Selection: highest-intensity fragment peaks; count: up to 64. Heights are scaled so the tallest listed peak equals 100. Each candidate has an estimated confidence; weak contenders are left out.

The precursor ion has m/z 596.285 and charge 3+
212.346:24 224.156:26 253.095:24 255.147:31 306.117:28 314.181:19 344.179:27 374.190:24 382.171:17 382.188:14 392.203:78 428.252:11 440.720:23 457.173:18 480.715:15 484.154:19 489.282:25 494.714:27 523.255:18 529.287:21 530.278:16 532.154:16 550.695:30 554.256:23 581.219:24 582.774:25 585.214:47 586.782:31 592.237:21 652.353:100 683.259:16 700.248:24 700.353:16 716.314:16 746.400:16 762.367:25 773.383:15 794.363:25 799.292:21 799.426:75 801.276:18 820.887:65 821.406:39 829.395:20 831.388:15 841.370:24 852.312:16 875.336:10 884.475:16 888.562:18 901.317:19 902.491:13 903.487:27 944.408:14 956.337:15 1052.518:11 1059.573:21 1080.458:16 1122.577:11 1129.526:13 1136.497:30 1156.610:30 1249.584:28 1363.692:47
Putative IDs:
  FC(+57.02)ADHPFLFFIHHV (confidence 0.99)
PTMs: carbamidomethylation on C2
Formula: C88H115N21O18S
Calculated monoisotopic mass: 1785.8450 Da
Share of listed intensity explained: 25%
Bond coverage: 7 of 13
Measured neutral mass: 1785.833 Da
Cleavage: one end was not made by the enzyme
Residues the ladder does not order: F1-H5, F10-I11, H13-V14
Fragment annotation: y2 at 255.15 | y3 at 392.20 | y5 at 652.35 | y6 at 799.43 | y8 at 1059.57 | y9 at 1156.61 | b7 at 875.34 | b8++ at 494.71 | y3-H2O at 374.19 | int. HPF at 382.19

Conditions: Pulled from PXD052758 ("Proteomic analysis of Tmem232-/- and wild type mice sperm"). The sample comes from Mus musculus. Sperm lysed in 8 M urea with protease inhibitors, sonicated, BCA-quantified, trypsin-digested, TMT-labelled; UPLC coupled to timsTOF Pro; MaxQuant search against UniProt mouse. Sample conditions: material: sperm from caudal epididymis; time: 8 weeks old; multiplexed genotypes: Tmem232 knockout and wild type. Proteins were digested with trypsin. Data acquired on timsTOF Pro. Fragments with a clear isotope pattern were recalculated as singly charged ions.